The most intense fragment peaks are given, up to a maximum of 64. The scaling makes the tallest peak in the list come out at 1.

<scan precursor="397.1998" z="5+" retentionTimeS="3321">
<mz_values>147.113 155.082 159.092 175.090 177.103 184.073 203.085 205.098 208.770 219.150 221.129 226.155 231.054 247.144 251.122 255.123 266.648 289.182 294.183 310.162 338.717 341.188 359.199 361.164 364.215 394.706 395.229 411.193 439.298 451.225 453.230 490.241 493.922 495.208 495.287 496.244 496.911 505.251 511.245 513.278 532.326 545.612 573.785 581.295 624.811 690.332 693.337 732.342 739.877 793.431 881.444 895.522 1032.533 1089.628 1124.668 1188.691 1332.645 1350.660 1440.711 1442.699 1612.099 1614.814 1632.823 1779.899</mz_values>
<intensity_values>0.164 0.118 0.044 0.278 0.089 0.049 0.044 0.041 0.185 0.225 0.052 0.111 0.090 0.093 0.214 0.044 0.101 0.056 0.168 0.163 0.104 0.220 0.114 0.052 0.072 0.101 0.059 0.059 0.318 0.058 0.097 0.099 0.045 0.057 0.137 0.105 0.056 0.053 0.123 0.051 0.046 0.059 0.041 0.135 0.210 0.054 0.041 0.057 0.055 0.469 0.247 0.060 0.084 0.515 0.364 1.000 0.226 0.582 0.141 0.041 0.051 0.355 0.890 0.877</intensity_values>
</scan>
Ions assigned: 147.113: y1 | 175.090: a2 | 203.085: b2 | 266.648: y4++ | 294.183: y2 | 310.162: y5++ | 395.229: y3 | 573.785: y11++ | 739.877: y14++ | 881.444: y17-H2O++ | 1332.645: y13-H2O | 1350.660: y13 | 1614.814: y16-H2O | 1632.823: y16 | 1779.899: y17
Peptide matches:
1) AMFGPKGFGRGGAESHTFK [almost certain, 99%]
Modified residues: none; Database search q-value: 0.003; Protein match: Cysteine-rich protein 1 (CRIP1, P50238); Position in protein: 59-77; Species: Homo sapiens; Residues the ladder does not order: A1-M2, G4-P5, G7-F8, G9-E14

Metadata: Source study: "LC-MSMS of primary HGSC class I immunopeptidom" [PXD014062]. The sample originates from Homo sapiens. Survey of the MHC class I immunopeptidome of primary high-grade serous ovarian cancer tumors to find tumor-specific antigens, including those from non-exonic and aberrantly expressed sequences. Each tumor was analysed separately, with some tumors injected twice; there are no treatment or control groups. The sample: material: ovarian tumor tissue; clinical group: high-grade serous ovarian carcinoma; extract: MHC class I immunoprecipitated peptides (W6/32). Enzyme: none (no digestion step). Measured on Q Exactive HF.